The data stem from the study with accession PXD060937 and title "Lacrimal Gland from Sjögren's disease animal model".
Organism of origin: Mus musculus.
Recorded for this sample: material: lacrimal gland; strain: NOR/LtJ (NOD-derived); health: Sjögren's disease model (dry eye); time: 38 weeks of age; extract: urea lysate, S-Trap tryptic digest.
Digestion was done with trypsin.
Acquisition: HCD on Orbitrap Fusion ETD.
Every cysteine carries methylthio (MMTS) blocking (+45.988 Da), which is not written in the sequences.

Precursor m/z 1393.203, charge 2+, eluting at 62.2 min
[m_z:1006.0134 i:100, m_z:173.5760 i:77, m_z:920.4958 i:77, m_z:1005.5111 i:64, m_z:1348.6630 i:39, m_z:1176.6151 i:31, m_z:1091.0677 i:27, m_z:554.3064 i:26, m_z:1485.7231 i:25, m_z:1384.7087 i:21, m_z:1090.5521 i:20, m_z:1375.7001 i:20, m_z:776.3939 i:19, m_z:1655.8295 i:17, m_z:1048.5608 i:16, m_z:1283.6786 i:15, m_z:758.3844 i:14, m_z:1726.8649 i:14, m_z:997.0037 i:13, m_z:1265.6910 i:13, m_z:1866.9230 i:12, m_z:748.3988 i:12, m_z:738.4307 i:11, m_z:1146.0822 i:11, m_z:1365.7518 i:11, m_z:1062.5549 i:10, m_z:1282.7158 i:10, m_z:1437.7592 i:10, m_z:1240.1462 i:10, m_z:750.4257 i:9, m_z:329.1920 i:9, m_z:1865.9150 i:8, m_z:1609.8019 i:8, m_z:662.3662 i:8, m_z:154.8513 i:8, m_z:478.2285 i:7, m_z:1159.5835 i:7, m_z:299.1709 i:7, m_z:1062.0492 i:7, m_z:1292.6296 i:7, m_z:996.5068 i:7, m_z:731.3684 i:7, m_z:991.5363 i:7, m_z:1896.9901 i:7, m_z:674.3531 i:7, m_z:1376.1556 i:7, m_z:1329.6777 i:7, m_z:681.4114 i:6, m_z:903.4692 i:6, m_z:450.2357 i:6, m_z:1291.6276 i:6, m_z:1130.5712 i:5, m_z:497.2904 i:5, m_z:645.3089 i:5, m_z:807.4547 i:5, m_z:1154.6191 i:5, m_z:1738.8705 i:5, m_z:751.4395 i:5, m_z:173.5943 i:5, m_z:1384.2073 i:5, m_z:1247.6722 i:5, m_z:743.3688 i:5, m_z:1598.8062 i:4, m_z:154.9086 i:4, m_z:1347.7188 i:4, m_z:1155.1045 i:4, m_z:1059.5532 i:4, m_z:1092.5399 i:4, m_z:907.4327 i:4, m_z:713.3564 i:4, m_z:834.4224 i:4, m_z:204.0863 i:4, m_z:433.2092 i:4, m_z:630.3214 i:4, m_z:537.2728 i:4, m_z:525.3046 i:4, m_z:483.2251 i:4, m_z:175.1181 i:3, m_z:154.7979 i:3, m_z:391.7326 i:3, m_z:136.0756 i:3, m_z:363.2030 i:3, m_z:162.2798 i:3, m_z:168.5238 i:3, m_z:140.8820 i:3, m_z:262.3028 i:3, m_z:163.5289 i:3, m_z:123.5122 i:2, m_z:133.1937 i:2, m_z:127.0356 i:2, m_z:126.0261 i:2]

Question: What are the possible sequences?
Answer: GYSGLQGLP(+15.99)GLAGLHGDQGAP(+15.99)GPVGPAGPR, 90%

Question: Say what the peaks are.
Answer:
immonium Y	136.08
y1	175.12
internal GLQ	299.17
y3	329.19
a5	450.24
b5	478.23
y5	497.29
internal P(+15.99)GLAGL	525.30
y6-NH3	537.27
y6	554.31
b7-H2O	645.31
y16²⁺	743.37
a8	748.40
y8	750.43
b8-H2O	758.38
b8	776.39
y9	807.45
y10-NH3	903.47
y10	920.50
y11	991.54
y22-H2O²⁺	996.51
y22-NH3²⁺	997.00
y22²⁺	1005.51
y22²⁺ M+1	1006.01
y12	1048.56
b11	1059.55
y23²⁺	1062.05
y23²⁺ M+1	1062.55
y24²⁺	1090.55
b12	1130.57
y25-NH3²⁺	1146.08
y13-NH3	1159.58
y13	1176.62
b14-NH3	1283.68
y14	1291.63
y14 M+1	1292.63
y15	1348.66
precursor-H2O²⁺	1384.21
precursor-NH3²⁺	1384.71
b15	1437.76
y16	1485.72
y17	1598.81
b17	1609.80
y18	1655.83
y19	1726.86
b20	1865.92
b20 M+1	1866.92
y21	1896.99

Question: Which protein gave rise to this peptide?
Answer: Collagen alpha-2(I) chain (Col1a2, Q01149), residues 1030 to 1059.